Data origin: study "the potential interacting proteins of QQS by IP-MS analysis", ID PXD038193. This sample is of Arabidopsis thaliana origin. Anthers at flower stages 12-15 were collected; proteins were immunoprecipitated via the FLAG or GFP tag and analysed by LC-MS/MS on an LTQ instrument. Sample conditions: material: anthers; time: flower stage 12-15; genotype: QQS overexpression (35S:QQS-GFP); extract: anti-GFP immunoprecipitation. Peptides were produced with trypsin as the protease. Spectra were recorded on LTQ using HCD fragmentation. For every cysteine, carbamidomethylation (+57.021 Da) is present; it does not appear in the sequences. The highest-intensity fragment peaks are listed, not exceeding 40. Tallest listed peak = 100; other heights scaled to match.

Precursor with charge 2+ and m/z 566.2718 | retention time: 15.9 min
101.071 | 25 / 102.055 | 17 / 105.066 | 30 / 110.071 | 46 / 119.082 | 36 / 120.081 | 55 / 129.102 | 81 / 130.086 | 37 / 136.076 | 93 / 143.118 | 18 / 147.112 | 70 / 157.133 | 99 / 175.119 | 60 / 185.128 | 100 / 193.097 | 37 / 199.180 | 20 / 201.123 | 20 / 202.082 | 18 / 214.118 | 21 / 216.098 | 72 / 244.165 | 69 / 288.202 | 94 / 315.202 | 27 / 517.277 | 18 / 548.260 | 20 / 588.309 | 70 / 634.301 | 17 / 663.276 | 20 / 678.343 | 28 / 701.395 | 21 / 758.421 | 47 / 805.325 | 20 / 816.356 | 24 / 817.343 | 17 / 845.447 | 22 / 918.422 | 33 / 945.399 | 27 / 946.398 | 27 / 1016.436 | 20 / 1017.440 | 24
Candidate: GDNSGLANDIR
Estimated probability: 0.99
PTMs: none
Elemental formula: C44H74N16O19
Monoisotopic mass: 1130.5316 Da
Neutral mass: 1130.529 Da
Order taken from the database: G1-N3, N8-D9
Peak assignments:
- 175.12: y1
- 288.20: y2
- 517.28: y4
- 588.31: y5
- 701.40: y6
- 758.42: y7
- 845.45: y8